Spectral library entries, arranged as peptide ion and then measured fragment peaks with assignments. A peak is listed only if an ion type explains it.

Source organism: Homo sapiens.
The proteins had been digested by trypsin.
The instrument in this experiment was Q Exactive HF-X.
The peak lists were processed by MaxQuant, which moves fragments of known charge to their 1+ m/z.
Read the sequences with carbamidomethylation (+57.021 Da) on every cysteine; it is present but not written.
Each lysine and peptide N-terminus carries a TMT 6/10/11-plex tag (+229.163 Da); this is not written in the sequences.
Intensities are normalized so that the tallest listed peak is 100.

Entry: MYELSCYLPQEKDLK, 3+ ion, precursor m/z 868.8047
133.043	8	Imm-C(cam)
136.076	41	Imm-Y
230.171	100	tag ion
333.217	11	a1
361.212	21	b1
376.277	19	y1
489.361	29	y2
524.276	10	b2
604.389	6	y3
625.325	6	a3
653.319	30	b3
766.402	17	b4
827.450	9	internal-PQEKD
853.436	12	b5
961.648	10	y4
985.469	5	a6
995.455	5	b6-H2O
1013.466	14	b6
1090.692	7	y5
1148.532	5	a7
1176.531	15	b7
1289.614	11	b8
1315.803	65	y7
1428.888	6	y8
2116.054	8	b13
2604.411	25	precursor
Est. probability: 99%